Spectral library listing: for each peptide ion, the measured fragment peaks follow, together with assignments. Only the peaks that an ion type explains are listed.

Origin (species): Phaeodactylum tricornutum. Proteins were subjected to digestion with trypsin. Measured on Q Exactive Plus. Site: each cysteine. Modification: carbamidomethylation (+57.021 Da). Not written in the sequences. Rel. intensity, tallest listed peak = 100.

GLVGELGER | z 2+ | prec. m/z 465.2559
72.081 100 immonium V
84.045 5 immonium E-18
86.097 62 immonium L/I
102.055 5 immonium E
112.087 3 immonium R-17
129.102 10 int. VG-28
143.118 67 a2
157.097 7 int. VG
158.092 4 y1-17
171.112 33 b2
175.118 22 y1
185.164 5 int. LV-28
187.071 5 int. GE
213.159 3 int. LV
270.181 3 b3
286.138 6 int. VGE
300.155 3 int. GEL
344.155 5 y3-17
361.182 13 y3
457.240 4 y4-17
474.266 22 y4
603.306 10 y5
660.328 69 y6
759.396 27 y7
Confidence in the match: confident, 99%

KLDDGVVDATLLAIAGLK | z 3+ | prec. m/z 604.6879
129.102 30 y1-18
130.086 13 y1-17
147.112 24 y1
157.133 10 int. LA-28
185.128 14 int. LA
215.101 18 int. VD
242.149 13 int. IAG
298.211 10 int. LLA
313.185 19 int. AIAG
317.217 36 y3
388.254 48 y4
472.238 17 b4
498.751 10 b10-18^2
501.338 37 y5
572.374 90 y6
600.330 10 a6
628.327 59 b6
685.457 100 y7
727.397 29 b7
798.541 32 y8
842.421 38 b8
899.589 15 y9
913.460 19 b9
996.496 39 b10-18
1014.507 23 b10
1127.591 18 b11
Confidence in the match: confident, 99%

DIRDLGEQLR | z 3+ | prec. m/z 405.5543
84.044 13 immonium E-18
86.096 100 immonium L/I
101.071 6 immonium Q
102.055 10 immonium E
158.091 7 y1-17
175.118 31 y1
201.122 15 a2
229.117 6 b2
288.201 9 y2
416.259 8 y3
500.242 11 b4
528.275 10 y4-17
Confidence in the match: confident, 99%